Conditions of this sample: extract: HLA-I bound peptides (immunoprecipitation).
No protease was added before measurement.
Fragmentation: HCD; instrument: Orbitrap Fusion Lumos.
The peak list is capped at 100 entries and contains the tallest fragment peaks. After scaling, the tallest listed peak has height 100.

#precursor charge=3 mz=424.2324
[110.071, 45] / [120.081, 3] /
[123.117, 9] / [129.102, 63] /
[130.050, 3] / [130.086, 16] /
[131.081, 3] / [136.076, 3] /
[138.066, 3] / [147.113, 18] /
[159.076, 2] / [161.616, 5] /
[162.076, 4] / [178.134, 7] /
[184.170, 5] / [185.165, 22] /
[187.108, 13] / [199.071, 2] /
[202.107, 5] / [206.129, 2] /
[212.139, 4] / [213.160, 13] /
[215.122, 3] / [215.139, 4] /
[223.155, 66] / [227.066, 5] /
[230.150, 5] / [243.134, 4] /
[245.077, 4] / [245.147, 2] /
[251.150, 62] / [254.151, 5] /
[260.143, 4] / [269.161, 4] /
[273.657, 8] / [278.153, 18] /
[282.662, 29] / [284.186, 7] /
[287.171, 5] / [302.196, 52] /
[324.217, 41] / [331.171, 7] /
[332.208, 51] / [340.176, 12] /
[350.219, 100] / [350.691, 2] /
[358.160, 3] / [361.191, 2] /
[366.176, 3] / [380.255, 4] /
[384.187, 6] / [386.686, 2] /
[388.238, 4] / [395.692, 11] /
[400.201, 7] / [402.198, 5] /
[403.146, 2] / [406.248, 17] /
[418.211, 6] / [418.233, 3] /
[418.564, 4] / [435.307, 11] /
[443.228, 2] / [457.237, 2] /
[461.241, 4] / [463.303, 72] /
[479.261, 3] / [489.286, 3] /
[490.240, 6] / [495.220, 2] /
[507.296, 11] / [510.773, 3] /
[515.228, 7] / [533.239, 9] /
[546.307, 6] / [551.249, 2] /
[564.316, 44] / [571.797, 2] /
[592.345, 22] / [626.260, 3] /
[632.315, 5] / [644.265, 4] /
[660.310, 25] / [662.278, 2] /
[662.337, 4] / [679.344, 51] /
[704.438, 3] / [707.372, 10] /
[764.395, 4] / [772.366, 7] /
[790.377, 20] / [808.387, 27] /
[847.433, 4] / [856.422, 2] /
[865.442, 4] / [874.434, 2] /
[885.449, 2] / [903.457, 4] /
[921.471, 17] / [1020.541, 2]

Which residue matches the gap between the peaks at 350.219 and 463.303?
Measured gap 113.084 versus residue mass 113.084: a match to leucine or isoleucine (L/I).

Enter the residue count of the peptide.
The peptide has 11 residues.

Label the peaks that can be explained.
ion	m/z
Imm-H	110.071
y1-H2O	129.102
y1-NH3	130.086
internal-GT-CO	131.081
y1	147.113
internal-GT	159.076
internal-IV-CO	185.165
internal-TK-H2O	212.139
internal-IV	213.160
internal-LE-CO	215.139
a2	223.155
internal-ED-H2O	227.066
internal-TK	230.150
internal-LE	243.134
internal-ED	245.077
y4-H2O 2+	245.147
b2	251.150
y4 2+	254.151
y2-H2O	260.143
internal-GTK-H2O	269.161
y5-H2O 2+	273.657
y2	278.153
y5 2+	282.662
internal-GTK	287.171
y6-H2O 2+	331.171
b3-H2O	332.208
y6 2+	340.176
b3	350.219
internal-LED	358.160
internal-TKM	361.191
y3-H2O	388.238
y7-H2O 2+	395.692
internal-DGTK	402.198
internal-EDGT	403.146
y3	406.248
internal-GTKM	418.211
p-H2O 3+	418.233
p-H2O 3+ isotope	418.564
a4	435.307
y8 2+	461.241
b4	463.303
y4-H2O	489.286
y4	507.296
y9 2+	510.773
y5-H2O	546.307
y5	564.316
b5	592.345
y6	679.344
b6	707.372
b7	764.395
y7-H2O	790.377
y7	808.387
b8-H2O	847.433
b8	865.442
y8-H2O	903.457
y8	921.471
y9	1020.541

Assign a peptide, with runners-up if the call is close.
HIVLEDGTKMK
Certainty: high, 99%

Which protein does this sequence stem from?
Carbamoyl-phosphate synthase [ammonia], mitochondrial (CPS1, P31327), residues 47 to 57.

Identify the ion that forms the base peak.
m/z 350.219 corresponds to b3, i.e. the first 3 residues (HIV), charge 1+.

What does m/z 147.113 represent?
The signal at m/z 147.113 corresponds to y1, namely the last residue (K), charge 1+.

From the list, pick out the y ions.
y1, y2, y3, y4, y5, y6, y7, y8 and y9.